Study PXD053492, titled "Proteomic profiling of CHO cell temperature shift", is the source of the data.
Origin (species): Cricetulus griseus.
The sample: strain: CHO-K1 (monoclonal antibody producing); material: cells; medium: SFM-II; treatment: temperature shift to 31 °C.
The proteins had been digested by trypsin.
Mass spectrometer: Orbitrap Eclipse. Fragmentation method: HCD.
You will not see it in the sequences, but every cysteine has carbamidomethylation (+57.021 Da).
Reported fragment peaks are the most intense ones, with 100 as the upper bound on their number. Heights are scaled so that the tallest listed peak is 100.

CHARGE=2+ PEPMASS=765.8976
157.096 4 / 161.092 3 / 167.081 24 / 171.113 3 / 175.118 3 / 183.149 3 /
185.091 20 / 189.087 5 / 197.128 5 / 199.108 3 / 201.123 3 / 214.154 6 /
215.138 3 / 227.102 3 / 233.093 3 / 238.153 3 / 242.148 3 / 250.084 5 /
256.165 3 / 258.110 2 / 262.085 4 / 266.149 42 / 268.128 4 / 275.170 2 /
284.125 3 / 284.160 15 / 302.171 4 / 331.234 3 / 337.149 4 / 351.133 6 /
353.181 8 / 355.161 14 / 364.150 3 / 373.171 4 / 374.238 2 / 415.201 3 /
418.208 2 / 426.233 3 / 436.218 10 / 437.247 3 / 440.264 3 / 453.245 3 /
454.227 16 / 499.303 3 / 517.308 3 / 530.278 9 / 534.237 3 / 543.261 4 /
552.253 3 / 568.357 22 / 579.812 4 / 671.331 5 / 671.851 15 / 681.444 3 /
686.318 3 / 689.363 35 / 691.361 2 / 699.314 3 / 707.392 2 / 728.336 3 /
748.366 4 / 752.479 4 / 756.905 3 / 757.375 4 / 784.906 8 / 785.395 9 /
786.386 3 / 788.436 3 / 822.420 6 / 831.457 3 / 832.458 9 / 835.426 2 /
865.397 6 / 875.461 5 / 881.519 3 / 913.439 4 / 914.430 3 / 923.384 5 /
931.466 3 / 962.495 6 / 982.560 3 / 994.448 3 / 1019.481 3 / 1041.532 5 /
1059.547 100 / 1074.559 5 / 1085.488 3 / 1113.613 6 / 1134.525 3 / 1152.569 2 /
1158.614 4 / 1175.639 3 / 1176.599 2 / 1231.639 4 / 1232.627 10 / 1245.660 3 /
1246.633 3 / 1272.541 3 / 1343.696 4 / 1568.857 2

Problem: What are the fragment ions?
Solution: 275.170 = y2 +QK; 374.238 = y3 +V; 689.363 = y6 +PSM; 788.436 = y7 +V; 875.461 = y8 +S; 962.495 = y9 +S; 1059.547 = y10 +P; 530.278 = y10++; 1158.614 = y11 +V; 579.812 = y11++; 671.851 = y13++ +PS; 189.087 = b2 +ST; 373.171 = b4 +PS; 1041.532 = y10-H2O; 268.128 = b3-H2O; 355.161 = b4-H2O; 454.227 = b5-H2O; 161.092 = a2; 757.375 = prec-NH3++; 266.149 = int PSV-H2O; 284.160 = int PSV; 415.201 = int VPSM; 543.261 = int PSMVQ

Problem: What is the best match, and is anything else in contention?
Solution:
1) STPSVPSSVPSMVQK 90%
Another precursor seems to contribute: QLQEETPSDGVMTEALPPARK (3+), giving 242.148 = b2; 568.357 = y5; 752.479 = y7; 881.519 = y8; 982.560 = y9; 1113.613 = y10